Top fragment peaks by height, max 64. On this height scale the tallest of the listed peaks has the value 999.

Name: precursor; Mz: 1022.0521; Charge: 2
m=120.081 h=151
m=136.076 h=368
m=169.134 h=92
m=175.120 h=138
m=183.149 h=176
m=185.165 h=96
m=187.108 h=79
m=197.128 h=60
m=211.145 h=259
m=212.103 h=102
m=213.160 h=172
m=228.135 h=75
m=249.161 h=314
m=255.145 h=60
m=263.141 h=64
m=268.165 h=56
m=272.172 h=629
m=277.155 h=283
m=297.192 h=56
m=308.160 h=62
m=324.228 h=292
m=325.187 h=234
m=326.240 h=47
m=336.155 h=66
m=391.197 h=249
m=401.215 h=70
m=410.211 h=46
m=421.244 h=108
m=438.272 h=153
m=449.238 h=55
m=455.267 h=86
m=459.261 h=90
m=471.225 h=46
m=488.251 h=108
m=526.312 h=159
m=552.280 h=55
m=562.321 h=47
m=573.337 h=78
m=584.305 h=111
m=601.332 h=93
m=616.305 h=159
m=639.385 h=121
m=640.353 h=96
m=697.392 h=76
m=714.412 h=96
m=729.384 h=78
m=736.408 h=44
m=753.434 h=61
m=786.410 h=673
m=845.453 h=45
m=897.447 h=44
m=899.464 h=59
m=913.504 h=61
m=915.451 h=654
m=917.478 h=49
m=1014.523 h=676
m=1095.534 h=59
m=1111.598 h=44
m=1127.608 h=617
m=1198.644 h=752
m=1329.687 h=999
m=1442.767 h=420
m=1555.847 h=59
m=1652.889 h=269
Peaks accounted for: y1 +R (175.120); y2 +P (272.172); y3 +E (401.215); y5 +NT (616.305); y6 +L (729.384); y7 +G (786.410); y8 +E (915.451); y9 +V (1014.523); y10 +L (1127.608); y11 +A (1198.644); y12 +M (1329.687); y13 +L (1442.767); y14 +L (1555.847); y15 +P (1652.889); b2 +YL (277.155); b3 +N (391.197); b4 +P (488.251); b5 +L (601.332); b6 +L (714.412); b7 +M (845.453); y2-NH3 (255.145); y8-H2O (897.447); b4-NH3 (471.225); b5-NH3 (584.305); b6-NH3 (697.392); b8-NH3 (899.464); a2 (249.161); a5 (573.337); int. PL-CO (183.149); int. LV-CO (185.165); int. PL (211.145); int. NP (212.103); int. LV (213.160); int. LN (228.135); int. PLL (324.228); int. LNP (325.187); int. LNPL (438.272); int. PLLM (455.267); int. PLLMAL (639.385); Imm-Y (136.076)
Proposed peptide: YLNPLLMALVEGLNTEPR 0.99
PTMs: none
Molecular formula: C92H151N23O27S
Theoretical neutral mass: 2042.0870 Da
Mass error: +1.3 ppm
Share of listed intensity explained: 85%

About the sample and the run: The biological source of the sample is Dreissena rostriformis bugensis. Sample conditions: material: digestive gland. Protease: trypsin. For these measurements the instrument was Q Exactive HF-X.